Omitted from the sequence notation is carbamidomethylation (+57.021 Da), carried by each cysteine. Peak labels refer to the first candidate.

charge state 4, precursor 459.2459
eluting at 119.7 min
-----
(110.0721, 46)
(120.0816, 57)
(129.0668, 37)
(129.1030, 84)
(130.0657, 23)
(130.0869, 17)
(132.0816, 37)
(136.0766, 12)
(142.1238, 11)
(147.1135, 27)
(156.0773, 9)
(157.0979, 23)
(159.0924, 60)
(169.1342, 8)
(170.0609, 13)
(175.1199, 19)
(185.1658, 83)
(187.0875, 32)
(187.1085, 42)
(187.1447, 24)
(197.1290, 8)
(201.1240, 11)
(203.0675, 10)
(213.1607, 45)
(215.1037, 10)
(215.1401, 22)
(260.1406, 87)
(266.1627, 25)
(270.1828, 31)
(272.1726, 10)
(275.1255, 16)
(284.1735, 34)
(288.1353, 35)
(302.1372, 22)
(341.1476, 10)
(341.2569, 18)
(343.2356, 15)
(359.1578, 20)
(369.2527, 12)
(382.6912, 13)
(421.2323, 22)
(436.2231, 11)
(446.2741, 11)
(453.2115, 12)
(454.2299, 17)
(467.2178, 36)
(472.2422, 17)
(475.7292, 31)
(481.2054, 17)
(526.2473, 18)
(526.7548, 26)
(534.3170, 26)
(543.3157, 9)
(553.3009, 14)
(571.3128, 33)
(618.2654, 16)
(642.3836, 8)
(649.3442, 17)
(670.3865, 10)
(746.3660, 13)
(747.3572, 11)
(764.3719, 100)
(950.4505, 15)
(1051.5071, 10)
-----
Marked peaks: y1 +K 147.1135 | y2 +H 284.1735 | y3 +H 421.2323 | y4 +I 534.3170 | y5 +D 649.3442 | y6 +N(deam) 764.3719 | y6²⁺ 382.6912 | y7 +W 950.4505 | y7²⁺ 475.7292 | y8 +T 1051.5071 | b2 +VL 213.1607 | b3 +G 270.1828 | b4 +V 369.2527 | b6 +SD 571.3128 | b7 +V 670.3865 | y1-H2O 129.1030 | y1-NH3 130.0869 | y2-H2O 266.1627 | y6-H2O 746.3660 | y7-NH3²⁺ 467.2178 | b6-H2O 553.3009 | a2 185.1658 | a4 341.2569 | a6 543.3157 | a7 642.3836 | internal GV 157.0979 | internal VS 187.1085 | internal IT-CO 187.1447 | internal IT-H2O 197.1290 | internal SD 203.0675 | internal DV 215.1037 | internal IT 215.1401 | internal TW-CO 260.1406 | internal HH 275.1255 | internal TW 288.1353 | internal VSD 302.1372 | internal GVSD 359.1578 | internal N(deam)DIH 481.2054 | imm. H 110.0721 | imm. W 159.0924
Likeliest peptide: VLGVSDVITWN(deam)DIHHK
ID confidence: confident
Precursor mass error: +6.7 ppm
Matched intensity: 73%
Backbone bonds with an ion: 13 of 15
Neutral mass: 1832.954 Da
Residues whose order the peaks leave open: V1-L2, S5-D6

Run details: Sample organism: Homo sapiens. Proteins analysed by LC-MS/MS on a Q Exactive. Enzyme used for proteolysis: trypsin. Fragmentation = HCD.